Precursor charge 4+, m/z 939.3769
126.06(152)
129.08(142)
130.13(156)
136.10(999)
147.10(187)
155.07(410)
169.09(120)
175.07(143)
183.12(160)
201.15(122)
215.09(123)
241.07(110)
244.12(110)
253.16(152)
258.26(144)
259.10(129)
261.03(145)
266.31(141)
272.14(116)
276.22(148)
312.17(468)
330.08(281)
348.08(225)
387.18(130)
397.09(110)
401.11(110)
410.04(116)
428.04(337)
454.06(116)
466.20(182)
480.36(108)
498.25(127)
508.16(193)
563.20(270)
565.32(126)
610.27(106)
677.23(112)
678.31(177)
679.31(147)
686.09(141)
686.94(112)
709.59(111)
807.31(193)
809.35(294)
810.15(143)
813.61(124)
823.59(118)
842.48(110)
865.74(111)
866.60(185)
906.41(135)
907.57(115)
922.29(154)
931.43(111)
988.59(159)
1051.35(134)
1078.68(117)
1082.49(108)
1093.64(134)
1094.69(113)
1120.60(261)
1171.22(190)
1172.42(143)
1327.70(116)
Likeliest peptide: unidentified
Precursor neutral mass: 3753.478 Da

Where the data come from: The sample was prepared from Mus musculus. Analysis was carried out on Orbitrap Fusion Lumos. Fragment m/z values are accurate only to about 0.5.